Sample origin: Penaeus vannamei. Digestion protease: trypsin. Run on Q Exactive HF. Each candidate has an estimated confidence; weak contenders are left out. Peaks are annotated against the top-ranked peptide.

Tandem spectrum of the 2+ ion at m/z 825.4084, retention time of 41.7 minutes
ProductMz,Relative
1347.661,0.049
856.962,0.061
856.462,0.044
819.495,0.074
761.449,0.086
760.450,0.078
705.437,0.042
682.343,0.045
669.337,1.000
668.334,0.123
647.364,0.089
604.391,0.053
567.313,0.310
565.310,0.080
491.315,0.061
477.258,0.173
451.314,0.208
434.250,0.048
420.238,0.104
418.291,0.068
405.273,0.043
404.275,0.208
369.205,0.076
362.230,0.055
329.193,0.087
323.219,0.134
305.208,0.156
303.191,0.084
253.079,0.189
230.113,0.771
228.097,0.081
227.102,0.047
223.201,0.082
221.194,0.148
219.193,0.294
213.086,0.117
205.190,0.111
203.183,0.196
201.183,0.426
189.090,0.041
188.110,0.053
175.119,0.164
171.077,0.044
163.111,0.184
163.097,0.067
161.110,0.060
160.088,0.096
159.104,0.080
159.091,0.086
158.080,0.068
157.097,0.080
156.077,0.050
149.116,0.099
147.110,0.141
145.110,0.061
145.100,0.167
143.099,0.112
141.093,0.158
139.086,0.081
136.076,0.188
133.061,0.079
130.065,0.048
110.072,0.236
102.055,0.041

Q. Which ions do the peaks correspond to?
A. y1 133.061; y2 230.113; b1 404.275; b2 491.315; b3 604.391; b4 705.437; b5 819.495; y2-NH3 213.086; imm. E 102.055; imm. W 159.091

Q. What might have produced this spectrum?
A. (+304.21)-VSITNWNDGEPN - 99%

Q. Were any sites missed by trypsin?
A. Missed cleavages: none.

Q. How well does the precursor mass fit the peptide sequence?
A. Taking 825.4073 as the calculated m/z, the error equals +1.4 ppm.

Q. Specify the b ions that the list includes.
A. b1, b2, b3, b4 and b5.